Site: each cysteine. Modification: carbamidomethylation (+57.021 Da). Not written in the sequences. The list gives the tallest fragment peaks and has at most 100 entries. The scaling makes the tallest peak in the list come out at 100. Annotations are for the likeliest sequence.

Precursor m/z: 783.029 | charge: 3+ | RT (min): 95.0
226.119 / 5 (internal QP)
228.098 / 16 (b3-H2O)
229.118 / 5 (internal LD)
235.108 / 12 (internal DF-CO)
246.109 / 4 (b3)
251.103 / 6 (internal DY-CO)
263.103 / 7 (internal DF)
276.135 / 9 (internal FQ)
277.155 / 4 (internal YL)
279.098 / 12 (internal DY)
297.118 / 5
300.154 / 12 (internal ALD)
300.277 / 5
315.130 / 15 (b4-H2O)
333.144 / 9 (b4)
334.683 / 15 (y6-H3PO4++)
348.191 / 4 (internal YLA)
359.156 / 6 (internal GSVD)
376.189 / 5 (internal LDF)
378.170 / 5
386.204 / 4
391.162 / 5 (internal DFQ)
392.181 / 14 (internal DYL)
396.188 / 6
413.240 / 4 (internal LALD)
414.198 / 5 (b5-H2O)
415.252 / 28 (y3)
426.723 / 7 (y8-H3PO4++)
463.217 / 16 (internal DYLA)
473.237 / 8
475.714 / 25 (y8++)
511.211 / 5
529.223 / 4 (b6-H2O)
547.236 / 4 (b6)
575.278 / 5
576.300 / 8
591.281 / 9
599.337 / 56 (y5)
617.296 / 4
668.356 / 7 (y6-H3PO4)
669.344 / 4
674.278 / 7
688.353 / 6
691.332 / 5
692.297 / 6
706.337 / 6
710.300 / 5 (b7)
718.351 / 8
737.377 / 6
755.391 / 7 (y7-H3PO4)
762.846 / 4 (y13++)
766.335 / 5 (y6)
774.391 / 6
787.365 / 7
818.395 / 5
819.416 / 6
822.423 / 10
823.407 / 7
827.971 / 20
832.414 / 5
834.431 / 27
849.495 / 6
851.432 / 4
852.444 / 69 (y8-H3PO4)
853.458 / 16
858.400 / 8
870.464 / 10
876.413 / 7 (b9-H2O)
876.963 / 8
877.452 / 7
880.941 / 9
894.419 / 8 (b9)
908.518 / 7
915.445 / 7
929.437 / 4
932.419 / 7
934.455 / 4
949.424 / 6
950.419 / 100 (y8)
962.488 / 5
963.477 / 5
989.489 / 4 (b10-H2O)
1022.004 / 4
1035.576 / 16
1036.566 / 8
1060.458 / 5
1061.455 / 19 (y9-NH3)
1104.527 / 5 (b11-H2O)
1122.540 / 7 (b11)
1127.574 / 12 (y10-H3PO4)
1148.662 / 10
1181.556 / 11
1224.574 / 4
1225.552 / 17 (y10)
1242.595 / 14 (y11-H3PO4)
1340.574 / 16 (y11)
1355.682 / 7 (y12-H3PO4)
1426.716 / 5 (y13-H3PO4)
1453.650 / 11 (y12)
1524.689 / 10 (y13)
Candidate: STGSVDYLALDFQPSS(ph)PSPHR(+6) - almost certain
PTMs: phosphorylation on S16 and a heavy SILAC label on R21
Formula: C93[13C]6H150N27O37P
Calculated mass: 2346.0625 Da
Matched intensity: 64%
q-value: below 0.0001
Protein: GRB2-associated-binding protein 2 (GAB2, Q9UQC2)
Species: Homo sapiens

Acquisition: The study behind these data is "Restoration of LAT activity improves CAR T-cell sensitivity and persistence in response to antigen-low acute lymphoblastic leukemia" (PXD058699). The origin of the sample is Homo sapiens. Experimental condition: strain: Jurkat (CD22BBz CAR clone) co-incubated with NALM6; material: cells; time: 15 min co-incubation; extract: phosphopeptides (TiO2 and Fe-NTA enrichment); fraction: high pH fraction 5. The protease here was trypsin. MS2 spectra: HCD, acquired on Q Exactive HF-X.